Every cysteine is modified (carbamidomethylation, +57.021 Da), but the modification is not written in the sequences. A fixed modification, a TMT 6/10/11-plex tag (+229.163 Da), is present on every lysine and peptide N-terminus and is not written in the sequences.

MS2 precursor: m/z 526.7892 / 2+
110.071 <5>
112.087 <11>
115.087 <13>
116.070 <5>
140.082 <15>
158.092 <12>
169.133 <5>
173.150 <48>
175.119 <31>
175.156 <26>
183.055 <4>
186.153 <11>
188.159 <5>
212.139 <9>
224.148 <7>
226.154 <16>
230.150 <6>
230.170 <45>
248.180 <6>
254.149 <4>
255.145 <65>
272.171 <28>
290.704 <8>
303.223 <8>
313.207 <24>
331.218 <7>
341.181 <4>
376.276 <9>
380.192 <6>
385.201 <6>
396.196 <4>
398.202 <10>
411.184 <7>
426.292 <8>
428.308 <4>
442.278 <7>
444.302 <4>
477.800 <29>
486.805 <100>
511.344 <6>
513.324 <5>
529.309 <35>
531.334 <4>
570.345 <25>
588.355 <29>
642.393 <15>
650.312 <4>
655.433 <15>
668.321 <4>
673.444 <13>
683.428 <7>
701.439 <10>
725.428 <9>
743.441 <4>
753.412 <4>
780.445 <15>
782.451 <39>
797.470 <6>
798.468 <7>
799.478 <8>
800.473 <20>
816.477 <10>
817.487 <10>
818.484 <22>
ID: T(ph)ISGIPR, probability 99%
Mass error: +0.8 ppm
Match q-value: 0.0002
From protein: Actin remodeling regulator NHS (NHS, Q6T4R5)
Organism: Homo sapiens
Measured neutral mass: 1051.564 Da
Interpreted peaks: 112.087: immonium R-17; 158.092: y1-17; 175.119: y1; 230.170: tag ion; 255.145: y2-17; 272.171: y2; 411.184: b1; 426.292: b2-98; 442.278: y4; 477.800: prec-98(2+); 513.324: b3-98; 529.309: y5; 570.345: b4-98; 642.393: y6; 650.312: b4-18; 668.321: b4; 683.428: b5-98

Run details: Taxonomy: Homo sapiens. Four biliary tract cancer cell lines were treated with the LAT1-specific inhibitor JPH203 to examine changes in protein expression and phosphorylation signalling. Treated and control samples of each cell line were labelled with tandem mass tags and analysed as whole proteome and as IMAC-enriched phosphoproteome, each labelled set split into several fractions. Experimental condition: strain: HuCCT1; material: biliary tract cancer cells; extract: IMAC phosphopeptide enrichment. The proteins were cleaved with trypsin. What were the spectra measured on? Q Exactive.